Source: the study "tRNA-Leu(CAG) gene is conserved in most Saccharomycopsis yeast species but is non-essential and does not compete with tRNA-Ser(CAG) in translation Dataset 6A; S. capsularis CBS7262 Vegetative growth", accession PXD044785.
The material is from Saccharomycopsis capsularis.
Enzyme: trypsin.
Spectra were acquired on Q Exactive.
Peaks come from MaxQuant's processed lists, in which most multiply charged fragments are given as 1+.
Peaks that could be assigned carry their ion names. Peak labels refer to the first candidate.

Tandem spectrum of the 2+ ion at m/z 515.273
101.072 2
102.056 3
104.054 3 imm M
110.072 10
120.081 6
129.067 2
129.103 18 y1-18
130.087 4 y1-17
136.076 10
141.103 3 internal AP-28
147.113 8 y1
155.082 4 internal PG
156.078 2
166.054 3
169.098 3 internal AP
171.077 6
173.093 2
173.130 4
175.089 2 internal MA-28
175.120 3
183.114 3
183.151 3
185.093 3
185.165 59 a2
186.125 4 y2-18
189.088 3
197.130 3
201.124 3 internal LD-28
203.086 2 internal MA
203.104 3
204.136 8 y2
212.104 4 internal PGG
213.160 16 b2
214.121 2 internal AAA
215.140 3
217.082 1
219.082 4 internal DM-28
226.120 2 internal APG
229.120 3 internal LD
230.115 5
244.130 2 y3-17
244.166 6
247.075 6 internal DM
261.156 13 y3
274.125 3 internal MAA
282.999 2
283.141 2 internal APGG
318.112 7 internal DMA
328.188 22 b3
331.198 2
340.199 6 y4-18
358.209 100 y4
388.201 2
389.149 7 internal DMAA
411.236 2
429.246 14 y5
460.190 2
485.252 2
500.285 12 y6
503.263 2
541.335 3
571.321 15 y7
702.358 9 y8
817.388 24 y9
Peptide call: VLDMAAAPGGK, probability 0.99
PTMs: none
Formula: C44H76N12O14S
Theoretical neutral mass: 1028.5325 Da
Cleavages seen: 9 of 10
Precursor neutral mass: 1028.531 Da
Order not fixed by the main ion series: V1-L2